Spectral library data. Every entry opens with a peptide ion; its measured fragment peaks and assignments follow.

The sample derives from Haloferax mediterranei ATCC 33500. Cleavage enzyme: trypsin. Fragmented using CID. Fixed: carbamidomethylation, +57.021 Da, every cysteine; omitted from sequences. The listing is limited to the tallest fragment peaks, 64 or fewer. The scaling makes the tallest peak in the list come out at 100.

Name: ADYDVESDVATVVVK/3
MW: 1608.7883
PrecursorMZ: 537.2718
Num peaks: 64
72.080 100 imm(V)
74.059 8 y1 2+
84.046 16
84.080 6 imm(K-NH3)
86.096 36
102.056 23 imm(E)
120.078 14
127.084 8
136.074 25 imm(Y)
141.064 14
159.076 11 a2
161.094 5
175.068 8
176.074 6
187.104 12
199.071 7
199.176 10
203.066 11
218.949 7
222.098 9
227.171 12
234.017 6
246.183 15 y2
247.181 12
249.123 8
254.145 8
264.173 7
273.159 6
274.102 6
293.670 11
294.099 11
302.128 6
320.669 11
330.221 9
339.140 5
346.179 6
371.227 11 internal VATV
391.830 10
444.309 6 y4
450.267 6 y9-H2O 2+
475.160 6
476.170 6
486.573 7
497.711 9
504.237 11
515.207 9
528.223 6
528.324 6
531.918 6
564.233 9 b5
573.245 7
585.156 8
609.785 18
611.297 17
616.403 58 y6
628.749 8
692.681 6
693.266 6 b6
751.718 9
800.887 9
862.343 6
877.315 6 b8-H2O
895.331 7 b8
918.519 9
Confidence in the match: 99%

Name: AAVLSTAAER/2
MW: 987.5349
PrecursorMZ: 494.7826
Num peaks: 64
72.081 41 imm(V)
86.095 6 imm(L/I)
112.075 11
115.088 18 a2
122.046 10
143.080 32 b2
171.114 8 internal AV
175.118 16 y1
185.131 7
185.166 25 internal VL-CO
197.129 31
209.097 8
213.160 11 internal VL
216.098 12
217.081 7
222.015 6
236.097 17
240.178 9
242.150 74 b3
258.155 9
270.157 14
284.167 8
310.183 8
319.672 7
327.235 23 a4
341.914 6
345.598 11
355.236 15 b4
363.224 6
373.901 8
375.160 7
375.199 9 y3
376.077 12
376.189 8
378.235 7
384.212 8
402.167 6
406.727 11
437.698 11
442.258 6 b5
442.650 9
446.230 22 y4
449.089 11
455.662 7
456.680 7
473.183 12
478.520 10
483.716 11
486.262 25 parent-NH3 2+
500.236 7
515.253 9
526.283 7
530.248 8 y5-NH3
547.281 23 y5
573.363 9
591.302 11
617.301 7 y6-NH3
634.231 10
634.318 100 y6
645.288 11
712.328 15
741.417 9
747.396 71 y7
846.462 13 y8
Confidence in the match: 90%

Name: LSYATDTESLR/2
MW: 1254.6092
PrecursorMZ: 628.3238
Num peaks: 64
84.080 13
86.095 100 imm(L/I)
89.071 44
106.050 14
110.069 24
115.086 19
129.100 21
135.045 15
136.072 88 imm(Y)
147.113 33
173.126 50 a2
175.118 19 y1
185.052 22
201.120 32 b2
217.536 20
223.103 35
232.073 27
235.104 13
269.170 14
270.102 15
284.154 12
317.130 15
346.172 49 b3-H2O
364.184 20 b3
366.188 16
384.134 27
387.188 15
394.147 27
427.158 15
446.714 16 y8 2+
456.262 15
477.741 17
493.260 12
504.272 16 y4
504.741 21
512.192 16
513.307 13
519.254 24 y9-H2O 2+
523.721 30
526.677 18
528.253 47 y9 2+
540.721 14
546.720 16
605.321 17 y5
609.754 24
611.231 21
618.752 27
619.299 38 parent-H2O 2+
620.268 21
621.602 26
659.889 29
720.349 13 y6
720.815 12
725.374 16
726.295 16
743.367 13
750.294 12
766.343 14
798.420 23
805.334 14
821.397 45 y7
892.441 21 y8
893.433 26
1055.495 37 y9
Confidence in the match: 90%

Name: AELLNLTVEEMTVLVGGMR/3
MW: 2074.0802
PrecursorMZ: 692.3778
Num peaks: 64
55.052 17
72.080 54 imm(V)
74.058 13 imm(T)
84.044 20 imm(E-H2O)
86.096 100 imm(L/I)
102.056 16 imm(E)
102.074 10
104.051 19 imm(M)
117.090 9
120.078 17
129.109 13
130.103 10
159.090 12
169.095 9
171.150 14
173.090 9 a2
183.112 10 internal TV-H2O
199.180 13
201.089 31 b2
201.123 21 internal TV
213.157 9
231.128 12
259.091 10 internal EE
278.894 12
314.171 34 b3
315.168 21
316.676 10
330.165 10 internal TVE
363.180 24 y3
364.166 10
420.200 74 y4
427.253 19 b4
428.246 9 internal NLTV
443.081 12
492.272 10
519.270 61 y5
541.296 11 b5
549.461 11
575.240 10
580.924 13
584.600 14
590.243 12
626.359 10
630.475 53
632.353 80 y6
638.317 10
654.381 18 b6
664.331 20
672.828 10
680.361 11
681.036 10
683.285 11
713.367 9
713.872 14
722.377 14
731.419 29 y7
817.360 11
827.022 9
832.469 20 y8
836.488 16 b8-H2O
843.066 13
876.331 12
879.016 14
1327.665 13
Confidence in the match: 90%